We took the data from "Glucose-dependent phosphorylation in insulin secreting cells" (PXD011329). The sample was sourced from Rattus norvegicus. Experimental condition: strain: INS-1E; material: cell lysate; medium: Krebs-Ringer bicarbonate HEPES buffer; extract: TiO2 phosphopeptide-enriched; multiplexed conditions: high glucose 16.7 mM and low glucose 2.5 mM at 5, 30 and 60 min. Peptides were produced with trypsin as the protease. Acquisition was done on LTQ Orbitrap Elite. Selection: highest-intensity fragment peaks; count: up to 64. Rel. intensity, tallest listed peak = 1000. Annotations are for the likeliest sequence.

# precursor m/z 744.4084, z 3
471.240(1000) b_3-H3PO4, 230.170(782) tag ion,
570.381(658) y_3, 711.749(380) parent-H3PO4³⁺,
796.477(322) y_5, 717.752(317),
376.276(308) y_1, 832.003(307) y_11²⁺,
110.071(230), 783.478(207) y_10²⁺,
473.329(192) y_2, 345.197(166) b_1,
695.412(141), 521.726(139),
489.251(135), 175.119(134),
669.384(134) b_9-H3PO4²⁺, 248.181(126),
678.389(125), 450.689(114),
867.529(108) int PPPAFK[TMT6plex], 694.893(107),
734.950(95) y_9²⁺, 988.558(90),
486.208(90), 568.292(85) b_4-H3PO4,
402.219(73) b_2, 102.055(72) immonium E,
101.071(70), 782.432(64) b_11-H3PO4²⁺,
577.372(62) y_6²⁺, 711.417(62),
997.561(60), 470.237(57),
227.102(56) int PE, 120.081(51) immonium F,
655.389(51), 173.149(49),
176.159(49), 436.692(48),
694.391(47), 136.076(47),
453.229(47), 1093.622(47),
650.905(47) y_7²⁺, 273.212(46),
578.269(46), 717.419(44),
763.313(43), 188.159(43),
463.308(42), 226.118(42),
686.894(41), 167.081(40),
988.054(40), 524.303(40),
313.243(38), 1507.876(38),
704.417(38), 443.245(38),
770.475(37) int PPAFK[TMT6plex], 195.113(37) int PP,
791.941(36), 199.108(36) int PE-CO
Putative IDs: {"[TMT6plex]-DGS[Phospho]PPPAFK[TMT6plex]PEPPK[TMT6plex]": "99%"}
Modifications: a TMT 6/10/11-plex tag on the N-terminus, phosphorylation on S3, a TMT 6/10/11-plex tag on K9 and a TMT 6/10/11-plex tag on K14 | Elemental formula: C92[13C]12H163N19[15N]3O29P | Calculated monoisotopic mass: 2230.2008 Da | Error: +1.2 ppm | Share of listed intensity explained: 63% | Neutral mass: 2230.203 Da | Order not fixed by the main ion series: P6-A7, P10-E11